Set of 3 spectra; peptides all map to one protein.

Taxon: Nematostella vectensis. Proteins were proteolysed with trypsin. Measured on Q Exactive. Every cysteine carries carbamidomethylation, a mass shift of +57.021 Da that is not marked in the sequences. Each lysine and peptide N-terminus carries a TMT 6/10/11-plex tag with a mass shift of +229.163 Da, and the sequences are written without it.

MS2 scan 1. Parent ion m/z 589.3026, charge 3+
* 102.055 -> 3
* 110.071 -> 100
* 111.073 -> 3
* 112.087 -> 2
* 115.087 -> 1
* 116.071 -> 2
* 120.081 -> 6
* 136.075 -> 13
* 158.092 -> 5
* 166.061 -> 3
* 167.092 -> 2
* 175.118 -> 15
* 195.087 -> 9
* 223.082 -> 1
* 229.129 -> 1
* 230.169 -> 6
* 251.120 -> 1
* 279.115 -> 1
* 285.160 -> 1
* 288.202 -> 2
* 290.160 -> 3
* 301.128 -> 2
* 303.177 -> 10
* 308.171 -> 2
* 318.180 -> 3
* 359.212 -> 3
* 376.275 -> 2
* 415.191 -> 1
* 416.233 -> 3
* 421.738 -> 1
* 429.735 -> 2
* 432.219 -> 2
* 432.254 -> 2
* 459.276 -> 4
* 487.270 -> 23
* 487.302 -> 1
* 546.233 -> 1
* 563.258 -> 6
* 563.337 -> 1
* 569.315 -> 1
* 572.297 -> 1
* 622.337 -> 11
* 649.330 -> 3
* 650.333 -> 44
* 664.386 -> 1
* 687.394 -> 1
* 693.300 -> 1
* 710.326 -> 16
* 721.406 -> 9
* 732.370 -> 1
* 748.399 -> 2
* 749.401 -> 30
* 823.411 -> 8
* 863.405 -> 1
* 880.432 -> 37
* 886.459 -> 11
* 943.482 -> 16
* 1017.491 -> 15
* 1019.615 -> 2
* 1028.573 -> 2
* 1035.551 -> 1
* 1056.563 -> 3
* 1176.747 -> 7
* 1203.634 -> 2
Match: EGAYVHGLFMEGAR
Confidence: high
Peak assignments:
- 175.118: y1
- 303.177: y3
- 432.219: y4
- 563.258: y5
- 710.326: y6
- 823.411: y7
- 880.432: y8
- 1017.491: y9
- 359.212: b1
- 416.233: b2
- 487.270: b3
- 650.333: b4
- 749.401: b5
- 886.459: b6
- 943.482: b7
- 1056.563: b8
- 1203.634: b9
- 158.092: y1-NH3
- 229.129: y2-NH3
- 415.191: y4-NH3
- 546.233: y5-NH3
- 693.300: y6-NH3
- 863.405: y8-NH3
- 459.276: a3
- 622.337: a4
- 721.406: a5
- 1028.573: a8
- 167.092: internal HG-CO
- 195.087: internal HG
- 251.120: internal FM-CO
- 279.115: internal FM
- 308.171: internal HGL
- 318.180: internal GLF
- 102.055: imm(E)
- 110.071: imm(H)
- 112.087: imm(R-NH3)
- 120.081: imm(F)
- 136.075: imm(Y)
- 230.169: intact tag
- 111.073: imm(H) isotope

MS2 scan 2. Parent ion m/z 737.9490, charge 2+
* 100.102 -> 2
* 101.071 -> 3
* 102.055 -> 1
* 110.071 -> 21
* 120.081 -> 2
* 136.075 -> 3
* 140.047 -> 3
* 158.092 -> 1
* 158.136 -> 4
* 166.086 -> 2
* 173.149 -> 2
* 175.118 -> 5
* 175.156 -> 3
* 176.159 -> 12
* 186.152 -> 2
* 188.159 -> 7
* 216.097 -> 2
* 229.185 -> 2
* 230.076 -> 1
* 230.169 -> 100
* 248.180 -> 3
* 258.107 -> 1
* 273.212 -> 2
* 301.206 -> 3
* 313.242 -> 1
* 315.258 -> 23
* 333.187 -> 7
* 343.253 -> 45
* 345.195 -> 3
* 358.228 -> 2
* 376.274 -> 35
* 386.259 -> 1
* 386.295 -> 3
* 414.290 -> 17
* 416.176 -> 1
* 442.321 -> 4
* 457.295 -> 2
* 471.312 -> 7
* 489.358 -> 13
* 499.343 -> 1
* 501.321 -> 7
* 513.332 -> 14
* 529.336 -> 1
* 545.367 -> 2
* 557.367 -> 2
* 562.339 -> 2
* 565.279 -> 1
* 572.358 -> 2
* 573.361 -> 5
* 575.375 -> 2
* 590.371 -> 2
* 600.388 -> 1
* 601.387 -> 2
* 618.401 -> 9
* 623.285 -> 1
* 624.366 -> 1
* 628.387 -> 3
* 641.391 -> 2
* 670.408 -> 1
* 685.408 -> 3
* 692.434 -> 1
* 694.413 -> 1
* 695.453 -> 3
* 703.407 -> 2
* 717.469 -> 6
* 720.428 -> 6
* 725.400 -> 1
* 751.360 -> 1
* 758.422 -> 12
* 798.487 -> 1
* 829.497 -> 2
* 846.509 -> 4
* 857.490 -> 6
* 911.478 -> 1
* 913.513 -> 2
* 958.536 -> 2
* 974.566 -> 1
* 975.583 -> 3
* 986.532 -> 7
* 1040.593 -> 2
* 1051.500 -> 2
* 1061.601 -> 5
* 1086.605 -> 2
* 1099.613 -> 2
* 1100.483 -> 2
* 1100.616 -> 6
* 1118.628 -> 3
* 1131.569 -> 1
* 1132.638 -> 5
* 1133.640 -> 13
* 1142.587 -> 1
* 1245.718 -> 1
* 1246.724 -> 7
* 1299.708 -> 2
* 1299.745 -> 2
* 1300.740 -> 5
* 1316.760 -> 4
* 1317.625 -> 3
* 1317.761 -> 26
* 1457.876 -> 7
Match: LASQEVELK
Confidence: high
Peak assignments:
- 376.274: y1
- 489.358: y2
- 618.401: y3
- 717.469: y4
- 846.509: y5
- 974.566: y6
- 1061.601: y7
- 1132.638: y8
- 343.253: b1
- 414.290: b2
- 501.321: b3
- 758.422: b5
- 857.490: b6
- 986.532: b7
- 1099.613: b8
- 600.388: y3-H2O
- 315.258: a1
- 386.295: a2
- 829.497: a6
- 958.536: a7
- 416.176: internal ASQE
- 101.071: imm(Q)
- 102.055: imm(E)
- 230.169: intact tag

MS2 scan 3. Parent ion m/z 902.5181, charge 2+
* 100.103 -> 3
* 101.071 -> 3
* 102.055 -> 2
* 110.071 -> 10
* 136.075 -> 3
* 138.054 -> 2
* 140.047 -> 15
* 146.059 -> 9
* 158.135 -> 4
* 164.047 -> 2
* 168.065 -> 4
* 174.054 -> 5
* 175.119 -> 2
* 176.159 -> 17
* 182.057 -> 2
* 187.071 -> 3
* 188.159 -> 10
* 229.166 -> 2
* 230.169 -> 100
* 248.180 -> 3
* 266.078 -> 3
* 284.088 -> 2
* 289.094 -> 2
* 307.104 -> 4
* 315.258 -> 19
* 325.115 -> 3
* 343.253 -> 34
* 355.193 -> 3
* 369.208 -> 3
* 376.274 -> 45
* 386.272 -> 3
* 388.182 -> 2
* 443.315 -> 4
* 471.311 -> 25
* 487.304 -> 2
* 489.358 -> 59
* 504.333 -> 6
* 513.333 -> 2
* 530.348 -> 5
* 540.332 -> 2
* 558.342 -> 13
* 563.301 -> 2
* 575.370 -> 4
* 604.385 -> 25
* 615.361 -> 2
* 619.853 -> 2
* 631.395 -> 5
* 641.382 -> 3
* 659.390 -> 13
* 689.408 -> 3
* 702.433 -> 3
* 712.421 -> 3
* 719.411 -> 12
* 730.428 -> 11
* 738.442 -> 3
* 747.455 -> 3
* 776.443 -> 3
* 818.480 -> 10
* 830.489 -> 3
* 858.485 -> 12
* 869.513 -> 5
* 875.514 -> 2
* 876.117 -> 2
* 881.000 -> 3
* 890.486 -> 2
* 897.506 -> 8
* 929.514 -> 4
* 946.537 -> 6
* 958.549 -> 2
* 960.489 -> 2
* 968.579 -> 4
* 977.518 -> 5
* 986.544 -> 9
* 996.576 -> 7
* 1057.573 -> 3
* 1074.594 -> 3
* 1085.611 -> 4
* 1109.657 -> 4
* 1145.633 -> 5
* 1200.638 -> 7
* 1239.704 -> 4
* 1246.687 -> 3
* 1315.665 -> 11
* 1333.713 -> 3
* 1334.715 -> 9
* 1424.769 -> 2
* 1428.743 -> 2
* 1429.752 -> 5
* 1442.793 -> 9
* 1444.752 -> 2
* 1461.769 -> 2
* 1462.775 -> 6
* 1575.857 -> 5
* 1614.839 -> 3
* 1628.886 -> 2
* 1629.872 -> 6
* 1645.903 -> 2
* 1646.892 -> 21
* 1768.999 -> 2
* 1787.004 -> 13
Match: LQSTAQQVDDLK
Confidence: high
Peak assignments:
- 376.274: y1
- 489.358: y2
- 604.385: y3
- 719.411: y4
- 818.480: y5
- 946.537: y6
- 1074.594: y7
- 1145.633: y8
- 1246.687: y9
- 1333.713: y10
- 1461.769: y11
- 343.253: b1
- 471.311: b2
- 558.342: b3
- 659.390: b4
- 730.428: b5
- 858.485: b6
- 986.544: b7
- 1085.611: b8
- 1200.638: b9
- 1315.665: b10
- 1428.743: b11
- 929.514: y6-NH3
- 1057.573: y7-NH3
- 1444.752: y11-NH3
- 540.332: b3-H2O
- 641.382: b4-H2O
- 712.421: b5-H2O
- 315.258: a1
- 443.315: a2
- 530.348: a3
- 631.395: a4
- 702.433: a5
- 830.489: a6
- 958.549: a7
- 388.182: internal QSTA
- 101.071: imm(Q)
- 230.169: intact tag

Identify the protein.
AAA+ ATPase domain-containing protein (NEMVEDRAFT_v1g159788, A7RKK0).